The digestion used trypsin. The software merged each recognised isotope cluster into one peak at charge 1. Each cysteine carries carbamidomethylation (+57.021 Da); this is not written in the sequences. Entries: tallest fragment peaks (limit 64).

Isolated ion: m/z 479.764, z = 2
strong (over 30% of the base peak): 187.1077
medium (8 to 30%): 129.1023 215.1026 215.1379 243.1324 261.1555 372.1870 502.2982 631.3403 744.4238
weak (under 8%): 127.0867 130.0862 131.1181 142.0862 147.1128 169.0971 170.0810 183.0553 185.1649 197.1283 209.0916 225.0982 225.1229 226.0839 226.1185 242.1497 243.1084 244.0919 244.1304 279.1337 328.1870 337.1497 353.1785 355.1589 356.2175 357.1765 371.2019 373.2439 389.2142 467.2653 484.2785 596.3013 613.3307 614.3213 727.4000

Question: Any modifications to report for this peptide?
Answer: No reportable modification.

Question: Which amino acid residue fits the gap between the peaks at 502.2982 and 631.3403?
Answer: gap=129.0421; residue=glutamate (E); residue mass=129.0426

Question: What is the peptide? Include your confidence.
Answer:
1. DVLELQNK, probability 99%

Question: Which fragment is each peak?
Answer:
y1-H2O+	129.1023
y1-NH3+	130.0862
y1+	147.1128
a2+	187.1077
b2+	215.1026
int. LE-CO	215.1379
int. LE-H2O	225.1229
int. LQ	242.1497
int. QN	243.1084
int. LE	243.1324
y2-NH3+	244.1304
y2+	261.1555
b3+	328.1870
int. LEL	356.2175
y3-H2O+	371.2019
y3-NH3+	372.1870
y3+	389.2142
int. LELQ	484.2785
y4+	502.2982
y5-H2O+	613.3307
y5+	631.3403
y6-NH3+	727.4000
y6+	744.4238